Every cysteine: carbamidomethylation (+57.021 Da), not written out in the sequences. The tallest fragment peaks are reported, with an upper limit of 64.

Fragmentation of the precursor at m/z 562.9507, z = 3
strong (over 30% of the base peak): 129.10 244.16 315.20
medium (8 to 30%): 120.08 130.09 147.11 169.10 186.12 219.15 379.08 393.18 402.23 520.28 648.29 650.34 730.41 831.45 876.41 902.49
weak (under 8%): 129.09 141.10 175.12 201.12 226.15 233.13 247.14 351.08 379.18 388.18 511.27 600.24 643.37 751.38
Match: GKSDPYHATSGALSPAK 0.98
Modified residues: none
Elemental formula: C73H115N21O25
Theoretical neutral mass: 1685.8373 Da
Share of listed intensity explained: 67%
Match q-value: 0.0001
Measured neutral mass: 1685.830 Da
Order taken from the database: G1-K2, S3-D4, P5-Y6, G11-L13, P15-A16
Ions assigned: y1+ = 147.11; y3+ = 315.20; y4+ = 402.23; y7+ = 643.37; y8+ = 730.41; y9+ = 831.45; y10+ = 902.49; y11++ = 520.28; y13++ = 650.34; b2+ = 186.12; b4+ = 388.18; b6+ = 648.29; b7++ = 393.18; y1-H2O+ = 129.10; y1-NH3+ = 130.09; y2-NH3+ = 201.12; y11-H2O++ = 511.27; b2-NH3+ = 169.10

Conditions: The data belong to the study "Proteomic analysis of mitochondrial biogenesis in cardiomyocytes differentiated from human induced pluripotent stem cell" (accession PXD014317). Organisms in this study: Homo sapiens and Mus musculus. Conditions of this sample: material: iPSC-derived cardiomyocytes; time: day 115 of differentiation; extract: mitochondria-enriched protein extract. Digestion was done with trypsin. Mass spectrometer used: Q Exactive.